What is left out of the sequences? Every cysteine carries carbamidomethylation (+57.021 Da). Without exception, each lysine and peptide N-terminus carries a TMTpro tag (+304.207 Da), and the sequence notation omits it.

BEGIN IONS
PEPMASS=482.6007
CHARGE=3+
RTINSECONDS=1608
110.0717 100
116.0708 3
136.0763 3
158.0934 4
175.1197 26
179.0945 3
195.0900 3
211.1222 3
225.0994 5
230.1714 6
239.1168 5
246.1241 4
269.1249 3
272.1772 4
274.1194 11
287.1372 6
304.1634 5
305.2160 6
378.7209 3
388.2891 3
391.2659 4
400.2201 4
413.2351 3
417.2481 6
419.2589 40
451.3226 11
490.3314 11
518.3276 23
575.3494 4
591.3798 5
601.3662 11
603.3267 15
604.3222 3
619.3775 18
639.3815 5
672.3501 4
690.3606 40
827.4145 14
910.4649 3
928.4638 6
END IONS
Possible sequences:
  NVTHSWIER	confident
Modifications: only the fixed ones
Monoisotopic mass: 1444.7748 Da
Matched intensity: 88%
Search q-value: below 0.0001
Neutral mass: 1444.780 Da
Peak identities: 110.0717 is immonium H | 158.0934 is y1-NH3 | 175.1197 is y1 | 225.0994 is int HS | 239.1168 is int TH | 246.1241 is int SW-CO | 274.1194 is int SW | 287.1372 is y2-NH3 | 304.1634 is y2 | 305.2160 is intact tag | 378.7209 is b4++ | 391.2659 is a1 | 400.2201 is y3-NH3 | 413.2351 is b5-H2O++ | 417.2481 is y3 | 419.2589 is b1 | 490.3314 is a2 | 518.3276 is b2 | 591.3798 is a3 | 601.3662 is b3-H2O | 603.3267 is y4 | 619.3775 is b3 | 672.3501 is y5-H2O | 690.3606 is y5 | 827.4145 is y6 | 910.4649 is y7-H2O | 928.4638 is y7

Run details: This one is from Mus musculus. Sample details: material: medial prefrontal cortex. Peptides were generated by digestion with trypsin. The mass spectrometer used for acquisition was Orbitrap Fusion Lumos.